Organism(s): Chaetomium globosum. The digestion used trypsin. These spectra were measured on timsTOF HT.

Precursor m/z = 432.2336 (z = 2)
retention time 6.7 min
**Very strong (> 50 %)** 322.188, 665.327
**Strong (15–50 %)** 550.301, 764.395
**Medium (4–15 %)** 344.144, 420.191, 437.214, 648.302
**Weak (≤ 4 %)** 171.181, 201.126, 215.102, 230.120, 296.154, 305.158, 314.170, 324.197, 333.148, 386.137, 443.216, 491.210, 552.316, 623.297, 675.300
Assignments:
- internal VD, 215.102
- y2-NH3+, 305.158
- b3+, 314.170
- y2+, 322.188
- internal DID, 344.144
- y3-NH3+, 420.191
- y3+, 437.214
- internal VDID, 443.216
- y4+, 550.301
- y5-NH3+, 648.302
- y5+, 665.327
- y6+, 764.395
Match: VVDIDFR, probability 99%
Modified residues: none; Chemical formula: C39H62N10O12; Explained intensity: 94%; Backbone bonds with an ion: 5 of 6; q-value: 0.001; Protein match: GH16 domain-containing protein (CHGG_09093, Q2GSG1); Location: 42-48; Taxon: Chaetomium globosum; Observed mass: 862.453 Da; Order not shown by the fragments: F6-R7